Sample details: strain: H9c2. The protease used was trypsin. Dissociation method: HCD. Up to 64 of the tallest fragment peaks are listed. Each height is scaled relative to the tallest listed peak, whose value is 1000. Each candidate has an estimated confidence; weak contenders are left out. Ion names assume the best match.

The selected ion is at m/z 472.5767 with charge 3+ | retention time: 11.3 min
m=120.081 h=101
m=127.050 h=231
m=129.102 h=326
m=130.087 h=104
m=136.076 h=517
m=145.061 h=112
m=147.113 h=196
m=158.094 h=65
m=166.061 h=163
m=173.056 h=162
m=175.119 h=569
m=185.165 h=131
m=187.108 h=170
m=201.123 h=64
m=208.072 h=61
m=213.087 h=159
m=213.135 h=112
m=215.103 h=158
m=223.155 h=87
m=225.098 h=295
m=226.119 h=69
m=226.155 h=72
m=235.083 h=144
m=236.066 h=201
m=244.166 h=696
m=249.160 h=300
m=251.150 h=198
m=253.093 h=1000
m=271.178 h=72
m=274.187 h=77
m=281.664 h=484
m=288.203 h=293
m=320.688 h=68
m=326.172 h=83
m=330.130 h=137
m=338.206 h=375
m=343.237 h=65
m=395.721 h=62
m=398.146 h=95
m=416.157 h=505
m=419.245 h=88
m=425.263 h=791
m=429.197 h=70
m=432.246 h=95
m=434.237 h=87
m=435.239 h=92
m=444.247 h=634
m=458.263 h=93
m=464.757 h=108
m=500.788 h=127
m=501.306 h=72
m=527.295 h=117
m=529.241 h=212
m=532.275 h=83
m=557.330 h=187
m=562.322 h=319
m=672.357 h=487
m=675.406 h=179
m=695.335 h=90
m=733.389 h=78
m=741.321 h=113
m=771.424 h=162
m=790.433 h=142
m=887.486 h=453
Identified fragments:
| m/z | ion |
|---|---|
| 175.119 | y_1+ |
| 288.203 | y_2+ |
| 425.263 | y_3+ |
| 213.135 | y_3++ |
| 562.322 | y_4+ |
| 281.664 | y_4++ |
| 675.406 | y_5+ |
| 338.206 | y_5++ |
| 790.433 | y_6+ |
| 395.721 | y_6++ |
| 887.486 | y_7+ |
| 444.247 | y_7++ |
| 500.788 | y_8++ |
| 434.237 | y_10+++ |
| 253.093 | b_2+ |
| 127.050 | b_2++ |
| 416.157 | b_3+ |
| 529.241 | b_4+ |
| 741.321 | b_6+ |
| 158.094 | y_1-NH3+ |
| 271.178 | y_2-NH3+ |
| 435.239 | y_7-H2O++ |
| 235.083 | b_2-H2O+ |
| 398.146 | b_3-H2O+ |
| 225.098 | a_2+ |
| 213.087 | PD internal |
| 223.155 | LH-CO internal |
| 251.150 | LH internal |
| 326.172 | LPD internal |
| 136.076 | imm. Y |
Best candidate: DHYLPDLHHLR, 50%; or DHYLPDLHHIR, 50%